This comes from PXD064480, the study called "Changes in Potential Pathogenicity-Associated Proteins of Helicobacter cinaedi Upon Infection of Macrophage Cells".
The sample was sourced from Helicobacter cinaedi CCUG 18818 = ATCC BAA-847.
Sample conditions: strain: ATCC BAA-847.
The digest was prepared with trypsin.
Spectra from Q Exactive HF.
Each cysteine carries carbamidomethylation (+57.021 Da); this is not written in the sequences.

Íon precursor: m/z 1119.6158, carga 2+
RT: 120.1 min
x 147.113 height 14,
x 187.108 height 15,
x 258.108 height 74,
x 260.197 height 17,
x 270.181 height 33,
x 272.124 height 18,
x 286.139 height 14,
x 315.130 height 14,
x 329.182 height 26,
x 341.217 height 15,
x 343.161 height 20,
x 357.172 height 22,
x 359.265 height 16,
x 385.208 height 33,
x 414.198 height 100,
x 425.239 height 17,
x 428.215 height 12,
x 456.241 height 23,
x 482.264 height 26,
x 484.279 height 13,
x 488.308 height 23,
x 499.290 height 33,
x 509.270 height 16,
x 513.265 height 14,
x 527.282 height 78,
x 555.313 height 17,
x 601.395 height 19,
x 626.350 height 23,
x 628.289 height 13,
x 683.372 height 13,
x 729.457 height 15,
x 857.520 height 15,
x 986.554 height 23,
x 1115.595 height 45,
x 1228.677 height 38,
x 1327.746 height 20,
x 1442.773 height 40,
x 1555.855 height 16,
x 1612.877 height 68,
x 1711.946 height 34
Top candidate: AADVGIVGLDVIEEQQLEVIK
Match probability: 99%
Calculated monoisotopic mass: 2237.2155 Da
Precursor mass error: +0.7 ppm
Share of listed intensity explained: 78%
Residues the ladder does not order: A1-D3, V4-G5, E14-Q15
Assigned peaks:
mz,ion
147.11,y1
260.20,y2
359.27,y3
488.31,y4
601.40,y5
729.46,y6
986.55,y8
1115.60,y9
1228.68,y10
1327.75,y11
1442.77,y12
1555.86,y13
1612.88,y14
1711.95,y15
258.11,b3
414.20,b5
527.28,b6
626.35,b7
683.37,b8
509.27,b6-H2O
499.29,a6
270.18,int. VGI
272.12,int. DVG
286.14,int. ADV
343.16,int. ADVG
385.21,int. DVGI